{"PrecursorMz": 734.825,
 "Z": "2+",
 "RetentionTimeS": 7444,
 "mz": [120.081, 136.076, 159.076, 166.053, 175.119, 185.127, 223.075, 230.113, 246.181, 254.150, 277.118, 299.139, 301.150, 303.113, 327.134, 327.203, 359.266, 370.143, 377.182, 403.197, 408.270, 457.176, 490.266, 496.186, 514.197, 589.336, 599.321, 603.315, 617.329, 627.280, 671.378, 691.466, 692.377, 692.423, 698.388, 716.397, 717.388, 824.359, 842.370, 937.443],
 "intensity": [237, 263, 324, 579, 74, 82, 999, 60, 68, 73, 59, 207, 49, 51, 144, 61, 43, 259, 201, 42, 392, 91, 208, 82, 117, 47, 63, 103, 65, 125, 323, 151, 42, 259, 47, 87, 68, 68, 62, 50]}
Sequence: YYTQAGGTLGSFGM[Oxidation] (confidence 99%)
Elemental formula: C65H93N15O22S
Backbone bonds with an ion: 8 of 13
Observed mass: 1467.635 Da
Residues whose order the peaks leave open: T3-A5, G6-T8
Assigned peaks: imm F (120.081); imm Y (136.076); y2-CH4SO (159.076); y1 (166.053); y2 (223.075); internal-TQ (230.113); a2 (299.139); internal-TQA (301.150); b2 (327.134); y3 (370.143); y4 (457.176); y5-H2O (496.186); y5 (514.197); b5 (627.280); b8-H2O (824.359); b8 (842.370); b9-H2O (937.443)

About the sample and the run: In terms of species, the sample is from Homo sapiens. Sample details: material: cells; strain: 143B.TK- and its rho0 derivative (mixed); method: SILAC labelling, Q Exactive; silac mix: rho0 cells versus parental 143B.TK- cells. Fragmentation: HCD.